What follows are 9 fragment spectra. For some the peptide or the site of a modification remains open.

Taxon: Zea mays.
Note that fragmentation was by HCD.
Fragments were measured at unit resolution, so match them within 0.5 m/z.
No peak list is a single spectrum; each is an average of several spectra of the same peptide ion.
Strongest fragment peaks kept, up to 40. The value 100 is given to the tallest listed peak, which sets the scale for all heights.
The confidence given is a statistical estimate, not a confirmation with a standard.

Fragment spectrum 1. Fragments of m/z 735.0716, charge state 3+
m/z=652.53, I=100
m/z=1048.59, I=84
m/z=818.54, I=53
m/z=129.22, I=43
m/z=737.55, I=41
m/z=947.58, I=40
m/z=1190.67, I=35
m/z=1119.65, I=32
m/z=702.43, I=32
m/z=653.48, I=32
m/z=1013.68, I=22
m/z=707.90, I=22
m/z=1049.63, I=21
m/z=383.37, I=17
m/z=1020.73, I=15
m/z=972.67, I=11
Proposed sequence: RLLVGLITM(ox)AATEVQDDLTK (90%)
What each peak is:
m/z=652.53, I=100 = b6
m/z=1048.59, I=84 = y9
m/z=818.54, I=53 = y7
m/z=129.22, I=43 = a1 or y1-18
m/z=737.55, I=41 = n/a
m/z=947.58, I=40 = y8
m/z=1190.67, I=35 = y11
m/z=1119.65, I=32 = y10
m/z=702.43, I=32 = y6-17
m/z=653.48, I=32 = b6 isotope
m/z=1013.68, I=22 = b9
m/z=707.90, I=22 = n/a
m/z=1049.63, I=21 = y9 isotope
m/z=383.37, I=17 = b3
m/z=1020.73, I=15 = n/a
m/z=972.67, I=11 = n/a

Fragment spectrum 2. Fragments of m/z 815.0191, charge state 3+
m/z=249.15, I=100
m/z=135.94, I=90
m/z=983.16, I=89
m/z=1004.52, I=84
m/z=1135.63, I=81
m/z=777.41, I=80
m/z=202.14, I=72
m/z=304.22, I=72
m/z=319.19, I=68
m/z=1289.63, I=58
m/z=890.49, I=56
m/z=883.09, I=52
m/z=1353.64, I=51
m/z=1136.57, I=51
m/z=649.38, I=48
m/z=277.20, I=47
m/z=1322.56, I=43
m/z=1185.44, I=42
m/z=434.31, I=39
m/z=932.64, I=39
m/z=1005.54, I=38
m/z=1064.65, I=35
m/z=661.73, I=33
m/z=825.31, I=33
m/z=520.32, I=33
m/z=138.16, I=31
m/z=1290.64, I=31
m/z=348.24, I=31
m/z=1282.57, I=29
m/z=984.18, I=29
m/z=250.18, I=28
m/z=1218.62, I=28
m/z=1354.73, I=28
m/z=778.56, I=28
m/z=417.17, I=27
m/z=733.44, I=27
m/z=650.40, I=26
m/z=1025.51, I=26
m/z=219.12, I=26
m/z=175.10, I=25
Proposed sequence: SNNYTVDTLLHC(cam)SSNSSEN(deam)GSR (99%)
What each peak is:
m/z=249.15, I=100 = n/a
m/z=135.94, I=90 = Y immonium
m/z=983.16, I=89 = y18^2+
m/z=1004.52, I=84 = n/a
m/z=1135.63, I=81 = n/a
m/z=777.41, I=80 = n/a
m/z=202.14, I=72 = b2
m/z=304.22, I=72 = n/a
m/z=319.19, I=68 = y3
m/z=1289.63, I=58 = n/a
m/z=890.49, I=56 = n/a
m/z=883.09, I=52 = y16^2+
m/z=1353.64, I=51 = n/a
m/z=1136.57, I=51 = n/a
m/z=649.38, I=48 = n/a
m/z=277.20, I=47 = n/a
m/z=1322.56, I=43 = y12
m/z=1185.44, I=42 = y11
m/z=434.31, I=39 = y4
m/z=932.64, I=39 = y17^2+
m/z=1005.54, I=38 = n/a
m/z=1064.65, I=35 = y19^2+
m/z=661.73, I=33 = y12^2+
m/z=825.31, I=33 = y15^2+
m/z=520.32, I=33 = n/a
m/z=138.16, I=31 = n/a
m/z=1290.64, I=31 = n/a
m/z=348.24, I=31 = n/a
m/z=1282.57, I=29 = n/a
m/z=984.18, I=29 = n/a
m/z=250.18, I=28 = n/a
m/z=1218.62, I=28 = n/a
m/z=1354.73, I=28 = n/a
m/z=778.56, I=28 = n/a
m/z=417.17, I=27 = y4-17
m/z=733.44, I=27 = n/a
m/z=650.40, I=26 = n/a
m/z=1025.51, I=26 = y10
m/z=219.12, I=26 = n/a
m/z=175.10, I=25 = y1

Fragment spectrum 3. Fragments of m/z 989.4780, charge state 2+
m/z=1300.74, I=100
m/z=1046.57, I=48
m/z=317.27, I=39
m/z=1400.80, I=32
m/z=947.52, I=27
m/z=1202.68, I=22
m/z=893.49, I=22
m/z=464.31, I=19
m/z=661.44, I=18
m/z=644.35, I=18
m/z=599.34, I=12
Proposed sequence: TNTFNTPGVVENC(cam)HFLK (90%)
What each peak is:
m/z=1300.74, I=100 = n/a
m/z=1046.57, I=48 = y8
m/z=317.27, I=39 = b3
m/z=1400.80, I=32 = y12
m/z=947.52, I=27 = y7
m/z=1202.68, I=22 = y10
m/z=893.49, I=22 = n/a
m/z=464.31, I=19 = b4
m/z=661.44, I=18 = b6-18
m/z=644.35, I=18 = n/a
m/z=599.34, I=12 = n/a

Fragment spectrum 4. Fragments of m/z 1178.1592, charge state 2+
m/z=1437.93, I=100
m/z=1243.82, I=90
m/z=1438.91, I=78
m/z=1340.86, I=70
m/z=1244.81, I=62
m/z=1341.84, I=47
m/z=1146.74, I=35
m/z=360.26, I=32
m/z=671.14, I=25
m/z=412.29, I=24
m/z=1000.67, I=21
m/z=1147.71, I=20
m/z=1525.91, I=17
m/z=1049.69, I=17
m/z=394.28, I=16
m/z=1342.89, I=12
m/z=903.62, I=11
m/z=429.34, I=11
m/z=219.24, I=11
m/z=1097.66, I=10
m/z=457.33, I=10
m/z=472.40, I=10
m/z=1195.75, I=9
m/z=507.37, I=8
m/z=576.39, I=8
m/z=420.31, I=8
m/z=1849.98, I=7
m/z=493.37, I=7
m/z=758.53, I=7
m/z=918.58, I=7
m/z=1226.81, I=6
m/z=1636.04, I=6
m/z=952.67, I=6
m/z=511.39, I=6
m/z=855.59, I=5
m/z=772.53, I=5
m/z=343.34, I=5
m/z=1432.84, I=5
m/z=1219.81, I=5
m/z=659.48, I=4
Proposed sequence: VFLFPVQSPPPPPQPAGILEPK (90%)
What each peak is:
m/z=1437.93, I=100 = y14
m/z=1243.82, I=90 = y12
m/z=1438.91, I=78 = y14 isotope
m/z=1340.86, I=70 = y13
m/z=1244.81, I=62 = y12 isotope
m/z=1341.84, I=47 = y13 isotope
m/z=1146.74, I=35 = y11
m/z=360.26, I=32 = b3
m/z=671.14, I=25 = y13^2+
m/z=412.29, I=24 = n/a
m/z=1000.67, I=21 = n/a
m/z=1147.71, I=20 = y11 isotope
m/z=1525.91, I=17 = n/a
m/z=1049.69, I=17 = y10
m/z=394.28, I=16 = n/a
m/z=1342.89, I=12 = n/a
m/z=903.62, I=11 = n/a
m/z=429.34, I=11 = n/a
m/z=219.24, I=11 = a2
m/z=1097.66, I=10 = n/a
m/z=457.33, I=10 = n/a
m/z=472.40, I=10 = n/a
m/z=1195.75, I=9 = n/a
m/z=507.37, I=8 = b4
m/z=576.39, I=8 = a5
m/z=420.31, I=8 = n/a
m/z=1849.98, I=7 = n/a
m/z=493.37, I=7 = n/a
m/z=758.53, I=7 = n/a
m/z=918.58, I=7 = b8
m/z=1226.81, I=6 = y12-17
m/z=1636.04, I=6 = y16-17
m/z=952.67, I=6 = y9
m/z=511.39, I=6 = n/a
m/z=855.59, I=5 = n/a
m/z=772.53, I=5 = n/a
m/z=343.34, I=5 = b3-17
m/z=1432.84, I=5 = n/a
m/z=1219.81, I=5 = n/a
m/z=659.48, I=4 = n/a

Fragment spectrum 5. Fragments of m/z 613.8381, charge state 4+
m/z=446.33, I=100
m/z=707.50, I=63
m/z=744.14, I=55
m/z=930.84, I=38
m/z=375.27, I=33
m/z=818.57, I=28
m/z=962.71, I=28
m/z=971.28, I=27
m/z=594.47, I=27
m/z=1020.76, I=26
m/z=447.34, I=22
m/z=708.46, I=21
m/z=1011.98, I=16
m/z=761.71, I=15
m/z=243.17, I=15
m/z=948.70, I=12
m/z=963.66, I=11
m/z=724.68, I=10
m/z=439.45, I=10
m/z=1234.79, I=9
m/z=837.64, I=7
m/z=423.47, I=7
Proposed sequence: VAELVDALREHGLTLQNFASIR (90%)
What each peak is:
m/z=446.33, I=100 = y4
m/z=707.50, I=63 = y6
m/z=744.14, I=55 = n/a
m/z=930.84, I=38 = b17^2+
m/z=375.27, I=33 = y3
m/z=818.57, I=28 = y7-17
m/z=962.71, I=28 = n/a
m/z=971.28, I=27 = y17^2+
m/z=594.47, I=27 = n/a
m/z=1020.76, I=26 = y18^2+
m/z=447.34, I=22 = y4 isotope
m/z=708.46, I=21 = y6 isotope
m/z=1011.98, I=16 = y18-18^2+ or y18-17^2+
m/z=761.71, I=15 = y20^3+
m/z=243.17, I=15 = n/a
m/z=948.70, I=12 = y8
m/z=963.66, I=11 = n/a
m/z=724.68, I=10 = n/a
m/z=439.45, I=10 = n/a
m/z=1234.79, I=9 = n/a
m/z=837.64, I=7 = n/a
m/z=423.47, I=7 = n/a

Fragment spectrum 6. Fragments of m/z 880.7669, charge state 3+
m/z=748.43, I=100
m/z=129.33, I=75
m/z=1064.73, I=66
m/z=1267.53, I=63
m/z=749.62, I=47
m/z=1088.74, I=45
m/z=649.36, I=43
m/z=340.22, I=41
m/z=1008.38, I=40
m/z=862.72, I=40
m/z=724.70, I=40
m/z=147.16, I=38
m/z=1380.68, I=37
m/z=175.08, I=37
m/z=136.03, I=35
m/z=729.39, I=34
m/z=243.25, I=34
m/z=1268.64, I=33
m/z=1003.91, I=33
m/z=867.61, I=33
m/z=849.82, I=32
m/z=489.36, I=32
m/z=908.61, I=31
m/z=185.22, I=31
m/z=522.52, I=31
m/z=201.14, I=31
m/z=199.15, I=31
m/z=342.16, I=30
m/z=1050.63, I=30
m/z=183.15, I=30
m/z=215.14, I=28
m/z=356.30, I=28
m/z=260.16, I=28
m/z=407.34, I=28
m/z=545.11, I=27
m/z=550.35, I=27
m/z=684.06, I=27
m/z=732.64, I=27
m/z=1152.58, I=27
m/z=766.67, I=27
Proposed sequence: VN(deam)PGNAPLVVGQLLDDEC(cam)PEDFIK (65%); alternatively VNPGNAPLVVGQ(deam)LLDDEC(cam)PEDFIK (15%); alternatively VNPGN(deam)APLVVGQLLDDEC(cam)PEDFIK (5%)
The peaks do not settle the modification site.
What each peak is (first sequence):
m/z=748.43, I=100 = y6
m/z=129.33, I=75 = n/a
m/z=1064.73, I=66 = n/a
m/z=1267.53, I=63 = y10
m/z=749.62, I=47 = y6 isotope
m/z=1088.74, I=45 = n/a
m/z=649.36, I=43 = n/a
m/z=340.22, I=41 = n/a
m/z=1008.38, I=40 = n/a
m/z=862.72, I=40 = n/a
m/z=724.70, I=40 = n/a
m/z=147.16, I=38 = y1
m/z=1380.68, I=37 = y11
m/z=175.08, I=37 = n/a
m/z=136.03, I=35 = n/a
m/z=729.39, I=34 = n/a
m/z=243.25, I=34 = y2-17
m/z=1268.64, I=33 = y10 isotope
m/z=1003.91, I=33 = n/a
m/z=867.61, I=33 = n/a
m/z=849.82, I=32 = n/a
m/z=489.36, I=32 = n/a
m/z=908.61, I=31 = y7
m/z=185.22, I=31 = n/a
m/z=522.52, I=31 = y4
m/z=201.14, I=31 = n/a
m/z=199.15, I=31 = n/a
m/z=342.16, I=30 = n/a
m/z=1050.63, I=30 = n/a
m/z=183.15, I=30 = n/a
m/z=215.14, I=28 = b2
m/z=356.30, I=28 = n/a
m/z=260.16, I=28 = y2
m/z=407.34, I=28 = y3
m/z=545.11, I=27 = n/a
m/z=550.35, I=27 = n/a
m/z=684.06, I=27 = n/a
m/z=732.64, I=27 = n/a
m/z=1152.58, I=27 = y9
m/z=766.67, I=27 = n/a

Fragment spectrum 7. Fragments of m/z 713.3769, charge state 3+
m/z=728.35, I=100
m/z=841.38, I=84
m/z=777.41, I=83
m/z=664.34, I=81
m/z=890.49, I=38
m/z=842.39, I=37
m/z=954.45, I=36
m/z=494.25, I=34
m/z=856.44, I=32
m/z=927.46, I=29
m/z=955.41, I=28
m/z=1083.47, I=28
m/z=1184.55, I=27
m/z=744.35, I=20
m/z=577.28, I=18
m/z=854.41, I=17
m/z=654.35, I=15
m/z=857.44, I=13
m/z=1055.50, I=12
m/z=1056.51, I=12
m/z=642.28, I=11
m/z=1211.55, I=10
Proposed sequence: TTKPSLDLAQEILSM(ox)FTAR (90%)
What each peak is:
m/z=728.35, I=100 = y6
m/z=841.38, I=84 = y7
m/z=777.41, I=83 = n/a
m/z=664.34, I=81 = n/a
m/z=890.49, I=38 = n/a
m/z=842.39, I=37 = y7 isotope
m/z=954.45, I=36 = y8
m/z=494.25, I=34 = y4
m/z=856.44, I=32 = b8
m/z=927.46, I=29 = b9
m/z=955.41, I=28 = y8 isotope
m/z=1083.47, I=28 = y9
m/z=1184.55, I=27 = b11
m/z=744.35, I=20 = n/a
m/z=577.28, I=18 = n/a
m/z=854.41, I=17 = n/a
m/z=654.35, I=15 = n/a
m/z=857.44, I=13 = b8 isotope
m/z=1055.50, I=12 = b10
m/z=1056.51, I=12 = n/a
m/z=642.28, I=11 = y11^2+
m/z=1211.55, I=10 = y10

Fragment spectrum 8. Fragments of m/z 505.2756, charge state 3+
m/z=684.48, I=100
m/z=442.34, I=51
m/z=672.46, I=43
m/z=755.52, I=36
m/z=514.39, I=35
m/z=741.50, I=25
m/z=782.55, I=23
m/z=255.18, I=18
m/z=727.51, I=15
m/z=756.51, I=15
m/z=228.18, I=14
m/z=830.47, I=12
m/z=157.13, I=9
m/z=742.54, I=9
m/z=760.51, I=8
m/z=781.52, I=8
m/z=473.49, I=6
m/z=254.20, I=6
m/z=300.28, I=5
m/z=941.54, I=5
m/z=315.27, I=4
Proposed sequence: RWVLEASGTLEPR (90%)
What each peak is:
m/z=684.48, I=100 = b5
m/z=442.34, I=51 = b3
m/z=672.46, I=43 = y6
m/z=755.52, I=36 = b6
m/z=514.39, I=35 = y4
m/z=741.50, I=25 = y7-18
m/z=782.55, I=23 = n/a
m/z=255.18, I=18 = y2-17
m/z=727.51, I=15 = a6
m/z=756.51, I=15 = b6 isotope
m/z=228.18, I=14 = n/a
m/z=830.47, I=12 = y8
m/z=157.13, I=9 = y1-18
m/z=742.54, I=9 = y7-18 isotope
m/z=760.51, I=8 = n/a
m/z=781.52, I=8 = n/a
m/z=473.49, I=6 = n/a
m/z=254.20, I=6 = y2-18
m/z=300.28, I=5 = n/a
m/z=941.54, I=5 = y9-18
m/z=315.27, I=4 = a2

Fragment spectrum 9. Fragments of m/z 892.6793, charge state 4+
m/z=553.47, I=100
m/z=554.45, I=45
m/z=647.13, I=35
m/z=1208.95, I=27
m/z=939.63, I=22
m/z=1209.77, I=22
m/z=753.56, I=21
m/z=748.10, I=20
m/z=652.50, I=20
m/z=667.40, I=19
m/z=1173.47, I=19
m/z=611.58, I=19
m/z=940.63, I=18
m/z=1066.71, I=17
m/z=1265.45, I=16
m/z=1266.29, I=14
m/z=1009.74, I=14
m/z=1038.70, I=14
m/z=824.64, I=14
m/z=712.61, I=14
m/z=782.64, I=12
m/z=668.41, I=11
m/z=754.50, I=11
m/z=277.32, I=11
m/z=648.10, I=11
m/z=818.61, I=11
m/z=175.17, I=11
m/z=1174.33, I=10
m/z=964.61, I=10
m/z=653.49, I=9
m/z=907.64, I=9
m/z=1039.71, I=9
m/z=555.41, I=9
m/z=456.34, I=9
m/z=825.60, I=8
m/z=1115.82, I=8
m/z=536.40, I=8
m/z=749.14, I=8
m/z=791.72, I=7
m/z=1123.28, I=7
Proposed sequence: RHNSATPAEQ(deam)EAMASAC(cam)GFGGVDALVDATVPPAIR (65%); alternatively RHN(deam)SATPAEQEAMASAC(cam)GFGGVDALVDATVPPAIR (30%)
The peaks do not settle the modification site.
What each peak is (first sequence):
m/z=553.47, I=100 = y5
m/z=554.45, I=45 = y5 isotope
m/z=647.13, I=35 = b12^2+
m/z=1208.95, I=27 = b24^2+
m/z=939.63, I=22 = y9
m/z=1209.77, I=22 = n/a
m/z=753.56, I=21 = y7
m/z=748.10, I=20 = n/a
m/z=652.50, I=20 = y6
m/z=667.40, I=19 = b6
m/z=1173.47, I=19 = b23^2+ or y24^2+
m/z=611.58, I=19 = n/a
m/z=940.63, I=18 = n/a
m/z=1066.71, I=17 = b21^2+
m/z=1265.45, I=16 = b25^2+
m/z=1266.29, I=14 = n/a
m/z=1009.74, I=14 = b19^2+
m/z=1038.70, I=14 = y10
m/z=824.64, I=14 = y8
m/z=712.61, I=14 = n/a
m/z=782.64, I=12 = n/a
m/z=668.41, I=11 = n/a
m/z=754.50, I=11 = y7 isotope
m/z=277.32, I=11 = y5^2+ or b2-17
m/z=648.10, I=11 = n/a
m/z=818.61, I=11 = n/a
m/z=175.17, I=11 = y1
m/z=1174.33, I=10 = n/a
m/z=964.61, I=10 = b9
m/z=653.49, I=9 = y6 isotope
m/z=907.64, I=9 = b17^2+
m/z=1039.71, I=9 = y10 isotope
m/z=555.41, I=9 = n/a
m/z=456.34, I=9 = y4
m/z=825.60, I=8 = y8 isotope
m/z=1115.82, I=8 = b22^2+
m/z=536.40, I=8 = y5-17
m/z=749.14, I=8 = n/a
m/z=791.72, I=7 = b15^2+
m/z=1123.28, I=7 = n/a